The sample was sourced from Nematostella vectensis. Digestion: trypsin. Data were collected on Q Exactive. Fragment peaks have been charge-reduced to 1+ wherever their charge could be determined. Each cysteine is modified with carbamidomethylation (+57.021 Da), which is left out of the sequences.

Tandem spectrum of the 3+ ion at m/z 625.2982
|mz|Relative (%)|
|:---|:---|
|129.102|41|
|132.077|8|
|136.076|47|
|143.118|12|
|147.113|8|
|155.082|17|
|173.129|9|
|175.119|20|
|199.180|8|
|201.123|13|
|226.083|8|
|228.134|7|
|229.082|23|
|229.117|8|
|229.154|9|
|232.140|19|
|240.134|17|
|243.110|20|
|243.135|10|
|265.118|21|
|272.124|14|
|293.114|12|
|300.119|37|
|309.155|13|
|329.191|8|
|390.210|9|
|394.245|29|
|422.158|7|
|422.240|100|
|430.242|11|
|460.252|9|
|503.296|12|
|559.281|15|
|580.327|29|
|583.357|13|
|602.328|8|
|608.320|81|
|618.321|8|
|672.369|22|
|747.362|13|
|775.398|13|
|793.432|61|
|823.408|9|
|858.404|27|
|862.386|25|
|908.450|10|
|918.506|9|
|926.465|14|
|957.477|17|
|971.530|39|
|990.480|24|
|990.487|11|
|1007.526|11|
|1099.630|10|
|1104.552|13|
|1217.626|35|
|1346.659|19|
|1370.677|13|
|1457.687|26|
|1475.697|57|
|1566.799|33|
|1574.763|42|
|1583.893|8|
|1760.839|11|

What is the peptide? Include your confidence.
(ac)-ADAVEENIKDEDISQR (very high, 99%)

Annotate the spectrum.
y1 (175.119) | y3 (390.210) | y4 (503.296) | y5 (618.321) | y6 (747.362) | y7 (862.386) | y8 (990.487) | y10 (1217.626) | y11 (1346.659) | y12 (1475.697) | y13 (1574.763) | y14 2+ (823.408) | y15 (1760.839) | b2 (229.082) | b3 (300.119) | y12-H2O (1457.687) | a3 (272.124)

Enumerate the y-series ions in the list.
y1, y3, y4, y5, y6, y7, y8, y10, y11, y12, y13, y14 and y15.

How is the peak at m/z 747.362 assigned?
m/z 747.362 is labelled y6, which refers to the last 6 residues (EDISQR), charge 1+.

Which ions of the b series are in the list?
b2 and b3.